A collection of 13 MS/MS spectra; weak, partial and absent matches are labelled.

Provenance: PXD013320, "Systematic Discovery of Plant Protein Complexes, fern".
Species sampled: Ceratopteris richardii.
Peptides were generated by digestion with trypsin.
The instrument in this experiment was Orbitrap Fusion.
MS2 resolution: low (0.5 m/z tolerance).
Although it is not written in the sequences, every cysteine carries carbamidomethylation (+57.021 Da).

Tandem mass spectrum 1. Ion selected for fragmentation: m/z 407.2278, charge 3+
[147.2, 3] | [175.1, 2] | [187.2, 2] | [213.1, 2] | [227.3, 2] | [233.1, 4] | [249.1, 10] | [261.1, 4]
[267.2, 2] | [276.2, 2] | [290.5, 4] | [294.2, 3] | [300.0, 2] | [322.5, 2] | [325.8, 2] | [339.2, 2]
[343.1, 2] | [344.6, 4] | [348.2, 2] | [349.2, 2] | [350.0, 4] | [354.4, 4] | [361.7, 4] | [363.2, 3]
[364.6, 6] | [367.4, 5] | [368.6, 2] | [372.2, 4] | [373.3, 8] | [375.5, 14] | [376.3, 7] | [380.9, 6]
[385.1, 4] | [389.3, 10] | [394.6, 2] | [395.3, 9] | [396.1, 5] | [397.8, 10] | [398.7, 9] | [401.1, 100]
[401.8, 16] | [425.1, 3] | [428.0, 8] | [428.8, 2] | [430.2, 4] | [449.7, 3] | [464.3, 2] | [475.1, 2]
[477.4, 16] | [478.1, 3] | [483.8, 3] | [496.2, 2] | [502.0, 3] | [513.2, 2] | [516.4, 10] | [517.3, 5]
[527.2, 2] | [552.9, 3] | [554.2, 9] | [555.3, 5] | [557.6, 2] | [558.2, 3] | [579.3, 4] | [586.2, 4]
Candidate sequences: no reliable match

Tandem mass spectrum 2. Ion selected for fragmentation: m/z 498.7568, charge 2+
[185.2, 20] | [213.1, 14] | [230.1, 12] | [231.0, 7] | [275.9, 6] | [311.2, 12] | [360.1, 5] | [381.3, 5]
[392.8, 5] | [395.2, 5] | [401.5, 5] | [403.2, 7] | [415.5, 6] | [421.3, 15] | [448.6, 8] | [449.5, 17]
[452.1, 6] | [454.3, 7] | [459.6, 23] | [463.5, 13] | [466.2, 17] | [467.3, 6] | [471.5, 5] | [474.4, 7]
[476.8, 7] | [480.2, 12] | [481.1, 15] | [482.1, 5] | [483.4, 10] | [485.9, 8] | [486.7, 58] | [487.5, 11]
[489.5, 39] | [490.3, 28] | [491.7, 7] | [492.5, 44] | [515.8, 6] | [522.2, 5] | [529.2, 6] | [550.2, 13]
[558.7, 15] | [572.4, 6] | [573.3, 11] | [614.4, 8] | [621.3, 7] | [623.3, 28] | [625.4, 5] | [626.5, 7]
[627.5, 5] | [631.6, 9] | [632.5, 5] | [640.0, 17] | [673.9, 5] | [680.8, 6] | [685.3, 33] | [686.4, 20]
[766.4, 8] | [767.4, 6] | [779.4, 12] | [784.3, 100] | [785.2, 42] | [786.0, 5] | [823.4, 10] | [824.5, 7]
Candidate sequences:
  VLYVDEMK | 0.65
Peak labels: 185.2 a2, 213.1 b2, 311.2 y5++, 449.5 y7++, 489.5 p-H2O++, 522.2 y4, 572.4 b5-H2O, 621.3 y5, 766.4 y6-H2O, 784.3 y6, 785.2 y6 M+1

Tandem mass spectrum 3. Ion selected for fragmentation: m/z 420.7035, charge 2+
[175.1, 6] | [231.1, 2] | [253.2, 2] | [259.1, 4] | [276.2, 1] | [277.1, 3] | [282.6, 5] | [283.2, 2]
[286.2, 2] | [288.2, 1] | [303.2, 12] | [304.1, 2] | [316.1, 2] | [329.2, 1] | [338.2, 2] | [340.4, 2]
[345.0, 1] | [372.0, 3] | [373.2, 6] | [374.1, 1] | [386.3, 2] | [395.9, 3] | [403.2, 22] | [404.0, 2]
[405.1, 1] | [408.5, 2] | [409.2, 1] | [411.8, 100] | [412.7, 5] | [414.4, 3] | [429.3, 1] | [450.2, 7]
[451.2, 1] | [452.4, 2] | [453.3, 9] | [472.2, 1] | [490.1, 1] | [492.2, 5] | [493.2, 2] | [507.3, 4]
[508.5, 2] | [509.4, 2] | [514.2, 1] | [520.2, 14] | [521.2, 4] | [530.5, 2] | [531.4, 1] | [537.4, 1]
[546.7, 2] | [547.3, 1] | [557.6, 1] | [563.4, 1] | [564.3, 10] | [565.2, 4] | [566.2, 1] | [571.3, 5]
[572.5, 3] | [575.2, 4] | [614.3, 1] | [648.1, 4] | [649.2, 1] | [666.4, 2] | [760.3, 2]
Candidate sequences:
  EFGGFQR | 0.90
Molecular formula: C38H53N11O11
Matched intensity: 58%
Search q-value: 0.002
Order taken from the database: E1-F2
Peak labels: 175.1 y1, 259.1 b2-H2O, 277.1 b2, 303.2 y2, 373.2 b4-H2O, 374.1 b4-H2O M+1, 411.8 p-H2O++, 450.2 y3, 451.2 y3 M+1, 507.3 y4, 520.2 b5-H2O, 521.2 b5-H2O M+1, 564.3 y5, 565.2 y5 M+1

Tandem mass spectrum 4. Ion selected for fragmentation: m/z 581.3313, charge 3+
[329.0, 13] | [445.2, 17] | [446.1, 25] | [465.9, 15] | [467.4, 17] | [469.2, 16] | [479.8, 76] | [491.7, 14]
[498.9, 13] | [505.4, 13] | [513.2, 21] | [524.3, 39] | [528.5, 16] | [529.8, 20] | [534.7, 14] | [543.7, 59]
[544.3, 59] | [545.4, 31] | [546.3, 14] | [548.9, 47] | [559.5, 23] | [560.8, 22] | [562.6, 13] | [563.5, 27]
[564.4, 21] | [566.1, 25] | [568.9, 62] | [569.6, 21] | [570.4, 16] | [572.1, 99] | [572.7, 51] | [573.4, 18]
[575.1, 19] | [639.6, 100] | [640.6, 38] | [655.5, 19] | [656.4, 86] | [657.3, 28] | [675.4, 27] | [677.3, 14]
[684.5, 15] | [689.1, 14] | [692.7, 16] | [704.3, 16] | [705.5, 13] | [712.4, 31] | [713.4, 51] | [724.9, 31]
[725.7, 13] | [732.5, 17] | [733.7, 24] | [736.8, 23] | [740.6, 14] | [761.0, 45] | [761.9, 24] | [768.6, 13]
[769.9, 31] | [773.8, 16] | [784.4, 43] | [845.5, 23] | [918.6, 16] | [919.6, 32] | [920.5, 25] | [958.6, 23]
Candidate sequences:
  VKM[Oxidation]EVELIQPVAIEK | 0.85
Molecular formula: C78H136N18O24S
Matched intensity: 22%
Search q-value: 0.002
Order taken from the database: V1-M3, E4-E6, V11-A12, I13-K15
Peak labels: 479.8 b8++, 543.7 b9++, 559.5 y5, 656.4 y6, 657.3 y6 M+1, 677.3 b12++, 684.5 y12++, 732.5 b6, 784.4 y7, 845.5 b7, 958.6 b8

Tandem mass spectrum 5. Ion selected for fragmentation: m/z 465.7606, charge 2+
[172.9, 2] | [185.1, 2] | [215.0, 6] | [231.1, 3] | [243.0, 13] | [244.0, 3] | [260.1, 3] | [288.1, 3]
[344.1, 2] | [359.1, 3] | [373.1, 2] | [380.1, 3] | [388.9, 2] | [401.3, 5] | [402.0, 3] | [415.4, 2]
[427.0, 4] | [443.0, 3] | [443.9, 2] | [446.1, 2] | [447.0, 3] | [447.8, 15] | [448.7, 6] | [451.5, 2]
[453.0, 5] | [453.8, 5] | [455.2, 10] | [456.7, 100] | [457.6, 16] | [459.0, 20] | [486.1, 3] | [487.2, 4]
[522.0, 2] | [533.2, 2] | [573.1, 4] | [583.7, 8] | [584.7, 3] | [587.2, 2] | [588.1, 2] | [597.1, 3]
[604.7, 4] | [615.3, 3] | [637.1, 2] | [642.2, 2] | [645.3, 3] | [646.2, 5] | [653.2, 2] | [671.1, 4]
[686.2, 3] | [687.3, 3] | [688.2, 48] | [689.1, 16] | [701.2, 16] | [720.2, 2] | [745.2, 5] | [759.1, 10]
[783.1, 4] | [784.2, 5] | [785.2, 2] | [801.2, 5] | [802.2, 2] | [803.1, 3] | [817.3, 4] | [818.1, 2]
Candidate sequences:
  IETTPELK | 0.90
Molecular formula: C41H71N9O15
Matched intensity: 48%
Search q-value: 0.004
Order taken from the database: P5-E6
Peak labels: 215.0 a2, 243.0 b2, 260.1 y2, 344.1 b3, 456.7 p-H2O++, 486.1 y4, 587.2 y5, 653.2 b6-H2O, 688.2 y6, 689.1 y6 M+1, 784.2 b7, 785.2 b7 M+1, 817.3 y7, 818.1 y7 M+1

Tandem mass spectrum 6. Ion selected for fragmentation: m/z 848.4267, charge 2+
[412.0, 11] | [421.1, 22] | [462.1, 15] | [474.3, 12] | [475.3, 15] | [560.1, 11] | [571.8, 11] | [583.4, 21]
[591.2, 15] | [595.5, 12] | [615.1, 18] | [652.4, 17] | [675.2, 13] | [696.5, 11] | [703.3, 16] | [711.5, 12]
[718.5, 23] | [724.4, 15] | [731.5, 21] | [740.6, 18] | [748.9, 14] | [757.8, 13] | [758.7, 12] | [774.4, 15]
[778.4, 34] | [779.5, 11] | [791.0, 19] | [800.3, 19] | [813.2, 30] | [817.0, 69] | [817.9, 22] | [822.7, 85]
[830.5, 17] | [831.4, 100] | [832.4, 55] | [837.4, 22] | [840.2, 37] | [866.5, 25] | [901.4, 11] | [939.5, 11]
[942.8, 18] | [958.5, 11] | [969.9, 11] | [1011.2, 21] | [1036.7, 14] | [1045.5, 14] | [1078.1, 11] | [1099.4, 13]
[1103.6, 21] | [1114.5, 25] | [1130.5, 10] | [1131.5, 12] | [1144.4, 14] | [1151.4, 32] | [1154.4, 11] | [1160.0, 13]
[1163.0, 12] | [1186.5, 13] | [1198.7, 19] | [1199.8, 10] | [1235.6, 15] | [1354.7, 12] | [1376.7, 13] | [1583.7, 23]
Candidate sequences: no reliable match

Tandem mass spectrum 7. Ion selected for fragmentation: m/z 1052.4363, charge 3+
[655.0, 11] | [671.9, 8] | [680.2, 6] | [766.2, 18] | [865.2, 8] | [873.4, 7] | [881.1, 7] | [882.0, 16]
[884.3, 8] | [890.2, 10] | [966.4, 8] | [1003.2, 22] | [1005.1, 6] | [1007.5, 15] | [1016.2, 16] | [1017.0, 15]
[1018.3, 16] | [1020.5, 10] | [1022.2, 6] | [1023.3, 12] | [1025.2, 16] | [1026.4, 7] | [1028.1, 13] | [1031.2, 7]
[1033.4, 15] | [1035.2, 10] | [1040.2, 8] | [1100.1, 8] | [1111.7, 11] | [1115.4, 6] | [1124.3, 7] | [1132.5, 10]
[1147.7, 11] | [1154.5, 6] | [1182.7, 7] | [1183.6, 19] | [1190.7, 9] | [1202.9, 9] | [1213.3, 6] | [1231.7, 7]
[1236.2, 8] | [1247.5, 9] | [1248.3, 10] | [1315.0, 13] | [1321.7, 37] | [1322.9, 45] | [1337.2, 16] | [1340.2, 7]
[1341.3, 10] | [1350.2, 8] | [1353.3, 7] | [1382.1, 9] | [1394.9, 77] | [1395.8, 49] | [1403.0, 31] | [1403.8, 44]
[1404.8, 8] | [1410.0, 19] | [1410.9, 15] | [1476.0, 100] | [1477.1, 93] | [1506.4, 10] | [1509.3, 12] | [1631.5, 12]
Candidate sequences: no peptide assigned

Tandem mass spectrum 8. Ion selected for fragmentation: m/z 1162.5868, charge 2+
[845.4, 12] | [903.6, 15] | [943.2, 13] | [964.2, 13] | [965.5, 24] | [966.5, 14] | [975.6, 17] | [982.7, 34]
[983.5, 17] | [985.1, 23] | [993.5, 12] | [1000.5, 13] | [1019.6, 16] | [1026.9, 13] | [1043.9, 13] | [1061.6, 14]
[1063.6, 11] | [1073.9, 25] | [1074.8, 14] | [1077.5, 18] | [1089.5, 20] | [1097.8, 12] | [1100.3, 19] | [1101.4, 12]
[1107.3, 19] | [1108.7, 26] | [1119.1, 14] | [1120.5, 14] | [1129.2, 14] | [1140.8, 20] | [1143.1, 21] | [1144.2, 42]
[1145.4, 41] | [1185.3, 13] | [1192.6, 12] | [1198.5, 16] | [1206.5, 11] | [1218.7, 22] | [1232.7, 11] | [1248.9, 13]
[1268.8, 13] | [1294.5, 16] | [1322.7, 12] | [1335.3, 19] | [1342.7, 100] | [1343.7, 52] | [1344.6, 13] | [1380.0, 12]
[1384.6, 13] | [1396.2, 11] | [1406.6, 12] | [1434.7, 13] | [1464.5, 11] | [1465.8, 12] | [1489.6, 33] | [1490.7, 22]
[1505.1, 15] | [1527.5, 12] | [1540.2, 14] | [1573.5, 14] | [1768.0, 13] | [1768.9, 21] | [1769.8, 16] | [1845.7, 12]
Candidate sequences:
  DLLNSYEFPGDEVAVVTGSALK | 0.60
Peak labels: 845.4 y9, 965.5 b8-NH3, 966.5 b8-NH3 M+1, 982.7 b8, 983.5 b8 M+1, 1061.6 b9-H2O, 1342.7 y14, 1343.7 y14 M+1, 1489.6 y15, 1490.7 y15 M+1

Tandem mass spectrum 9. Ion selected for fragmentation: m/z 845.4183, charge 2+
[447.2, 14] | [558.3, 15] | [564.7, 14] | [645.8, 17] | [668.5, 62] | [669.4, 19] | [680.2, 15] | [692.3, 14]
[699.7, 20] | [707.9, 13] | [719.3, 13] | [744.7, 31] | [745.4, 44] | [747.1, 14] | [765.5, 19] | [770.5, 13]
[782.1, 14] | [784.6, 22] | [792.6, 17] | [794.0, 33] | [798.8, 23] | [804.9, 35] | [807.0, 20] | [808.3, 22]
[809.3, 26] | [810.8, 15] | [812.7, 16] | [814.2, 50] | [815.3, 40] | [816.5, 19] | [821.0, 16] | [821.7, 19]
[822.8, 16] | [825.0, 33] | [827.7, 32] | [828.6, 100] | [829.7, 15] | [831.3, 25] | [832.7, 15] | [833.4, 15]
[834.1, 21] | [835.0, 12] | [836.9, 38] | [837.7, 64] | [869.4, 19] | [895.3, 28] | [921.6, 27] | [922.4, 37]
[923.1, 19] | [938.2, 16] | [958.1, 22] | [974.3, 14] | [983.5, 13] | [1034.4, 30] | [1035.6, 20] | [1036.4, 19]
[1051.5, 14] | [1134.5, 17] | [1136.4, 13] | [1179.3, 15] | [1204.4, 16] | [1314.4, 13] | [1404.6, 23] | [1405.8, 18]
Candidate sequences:
  ALGADEVINSTTEDVR | 0.50
Peak labels: 921.6 y8, 1034.4 y9

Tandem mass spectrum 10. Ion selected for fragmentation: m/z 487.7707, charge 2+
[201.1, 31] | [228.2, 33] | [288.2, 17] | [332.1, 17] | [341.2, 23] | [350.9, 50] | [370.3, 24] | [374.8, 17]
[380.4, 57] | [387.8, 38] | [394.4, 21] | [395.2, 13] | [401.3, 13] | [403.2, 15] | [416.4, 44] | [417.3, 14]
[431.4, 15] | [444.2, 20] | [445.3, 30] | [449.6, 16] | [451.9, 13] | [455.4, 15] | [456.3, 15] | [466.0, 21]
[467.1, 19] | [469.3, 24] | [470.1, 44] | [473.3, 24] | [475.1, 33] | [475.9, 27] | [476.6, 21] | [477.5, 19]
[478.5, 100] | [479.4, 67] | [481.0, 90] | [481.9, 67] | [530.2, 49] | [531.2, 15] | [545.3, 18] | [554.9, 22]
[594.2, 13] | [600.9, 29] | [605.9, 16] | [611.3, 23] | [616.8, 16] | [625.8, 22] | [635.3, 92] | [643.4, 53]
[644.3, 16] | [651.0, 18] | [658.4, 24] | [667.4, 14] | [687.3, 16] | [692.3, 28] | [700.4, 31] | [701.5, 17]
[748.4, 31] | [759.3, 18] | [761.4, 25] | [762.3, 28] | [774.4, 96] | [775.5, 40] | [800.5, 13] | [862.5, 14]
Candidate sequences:
  AEMIEIIR | 0.98
Molecular formula: C42H75N11O13S
Matched intensity: 29%
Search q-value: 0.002
Order taken from the database: A1-E2
Peak labels: 201.1 b2, 288.2 y2, 332.1 b3, 387.8 y6++, 401.3 y3, 445.3 b4, 478.5 p-H2O++, 530.2 y4, 531.2 y4 M+1, 643.4 y5, 644.3 y5 M+1, 687.3 b6, 774.4 y6, 775.5 y6 M+1, 800.5 b7

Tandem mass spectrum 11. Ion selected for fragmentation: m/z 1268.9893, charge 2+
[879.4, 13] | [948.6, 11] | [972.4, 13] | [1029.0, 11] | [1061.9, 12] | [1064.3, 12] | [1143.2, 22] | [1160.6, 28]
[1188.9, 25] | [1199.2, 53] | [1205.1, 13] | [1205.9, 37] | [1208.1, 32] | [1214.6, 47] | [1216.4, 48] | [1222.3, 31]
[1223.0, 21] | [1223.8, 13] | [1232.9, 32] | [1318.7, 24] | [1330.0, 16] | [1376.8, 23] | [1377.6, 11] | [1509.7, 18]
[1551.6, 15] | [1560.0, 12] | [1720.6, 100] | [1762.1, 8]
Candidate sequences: unidentified

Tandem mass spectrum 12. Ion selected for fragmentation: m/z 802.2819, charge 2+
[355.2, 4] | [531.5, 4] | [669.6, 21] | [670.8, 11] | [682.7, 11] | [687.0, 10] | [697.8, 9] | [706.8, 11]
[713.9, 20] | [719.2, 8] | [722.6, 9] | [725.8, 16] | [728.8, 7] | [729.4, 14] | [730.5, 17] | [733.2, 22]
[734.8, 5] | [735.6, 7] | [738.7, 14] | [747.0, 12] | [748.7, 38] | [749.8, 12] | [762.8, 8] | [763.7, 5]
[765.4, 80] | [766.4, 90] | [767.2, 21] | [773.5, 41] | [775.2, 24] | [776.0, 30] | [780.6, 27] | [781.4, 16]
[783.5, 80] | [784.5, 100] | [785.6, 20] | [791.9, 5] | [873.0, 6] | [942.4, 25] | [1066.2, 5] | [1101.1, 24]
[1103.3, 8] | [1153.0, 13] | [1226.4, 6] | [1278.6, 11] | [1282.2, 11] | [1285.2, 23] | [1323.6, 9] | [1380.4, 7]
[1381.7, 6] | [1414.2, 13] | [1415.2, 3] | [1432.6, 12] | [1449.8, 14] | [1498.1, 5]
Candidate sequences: unknown

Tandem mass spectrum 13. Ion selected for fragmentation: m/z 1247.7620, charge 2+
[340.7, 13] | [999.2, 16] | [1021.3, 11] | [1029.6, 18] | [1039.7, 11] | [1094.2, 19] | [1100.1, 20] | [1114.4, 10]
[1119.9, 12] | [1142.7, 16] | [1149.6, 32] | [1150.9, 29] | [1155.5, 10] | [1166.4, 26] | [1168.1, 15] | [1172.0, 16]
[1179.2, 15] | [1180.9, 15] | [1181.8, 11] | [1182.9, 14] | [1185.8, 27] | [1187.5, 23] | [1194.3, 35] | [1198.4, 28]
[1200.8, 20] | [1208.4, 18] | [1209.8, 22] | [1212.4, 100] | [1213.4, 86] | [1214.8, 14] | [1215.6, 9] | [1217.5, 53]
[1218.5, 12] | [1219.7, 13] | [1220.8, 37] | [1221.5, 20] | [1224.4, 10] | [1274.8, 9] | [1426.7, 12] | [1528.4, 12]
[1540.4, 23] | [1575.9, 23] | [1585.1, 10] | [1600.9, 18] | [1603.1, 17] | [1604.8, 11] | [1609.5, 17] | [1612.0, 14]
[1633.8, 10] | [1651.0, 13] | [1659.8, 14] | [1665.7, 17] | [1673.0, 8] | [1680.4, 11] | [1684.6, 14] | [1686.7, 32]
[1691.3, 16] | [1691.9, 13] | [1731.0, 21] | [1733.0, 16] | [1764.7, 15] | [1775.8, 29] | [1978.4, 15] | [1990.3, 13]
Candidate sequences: unassigned